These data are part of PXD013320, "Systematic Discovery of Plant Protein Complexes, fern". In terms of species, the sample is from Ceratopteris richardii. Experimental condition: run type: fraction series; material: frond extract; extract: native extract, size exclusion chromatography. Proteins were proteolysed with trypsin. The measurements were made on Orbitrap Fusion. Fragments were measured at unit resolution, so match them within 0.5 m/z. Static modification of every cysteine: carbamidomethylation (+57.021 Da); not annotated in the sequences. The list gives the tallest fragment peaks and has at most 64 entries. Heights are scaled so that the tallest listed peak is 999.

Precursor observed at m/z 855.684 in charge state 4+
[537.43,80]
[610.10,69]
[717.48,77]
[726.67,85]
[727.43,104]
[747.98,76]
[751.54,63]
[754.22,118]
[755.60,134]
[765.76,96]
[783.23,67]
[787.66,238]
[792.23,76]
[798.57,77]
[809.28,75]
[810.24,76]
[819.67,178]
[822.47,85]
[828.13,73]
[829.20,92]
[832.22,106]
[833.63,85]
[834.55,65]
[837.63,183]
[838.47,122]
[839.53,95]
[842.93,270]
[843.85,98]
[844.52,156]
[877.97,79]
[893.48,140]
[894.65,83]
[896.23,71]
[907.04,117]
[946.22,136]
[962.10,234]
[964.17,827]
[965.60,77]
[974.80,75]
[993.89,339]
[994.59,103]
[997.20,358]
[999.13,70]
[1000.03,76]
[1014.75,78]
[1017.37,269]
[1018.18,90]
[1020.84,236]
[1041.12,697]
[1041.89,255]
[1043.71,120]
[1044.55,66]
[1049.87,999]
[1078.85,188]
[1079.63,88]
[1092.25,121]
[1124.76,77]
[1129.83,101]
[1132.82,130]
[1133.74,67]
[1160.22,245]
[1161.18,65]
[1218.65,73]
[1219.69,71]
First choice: SWSAVGNSHTEPYIVAHNALLAHAAAVDIYNK
Certainty: 99%
Molecular formula: C154H231N43O46 | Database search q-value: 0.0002 | Taxon: Ceratopteris richardii | Neutral mass: 3418.707 Da
Assignments: y4 at 537.43; y6 at 751.54; y7 at 822.47; y8 at 893.48; y18²⁺ at 946.22; y21²⁺ at 1132.82; y21³⁺ at 755.60; y23³⁺ at 832.22; y25³⁺ at 907.04; y28³⁺ at 997.20; y29³⁺ at 1020.84; y30³⁺ at 1049.87; b21²⁺ at 1124.76; b22²⁺ at 1160.22; b23³⁺ at 819.67; b28³⁺ at 962.10; y27³⁺ or y9 at 964.17; y8+i at 894.65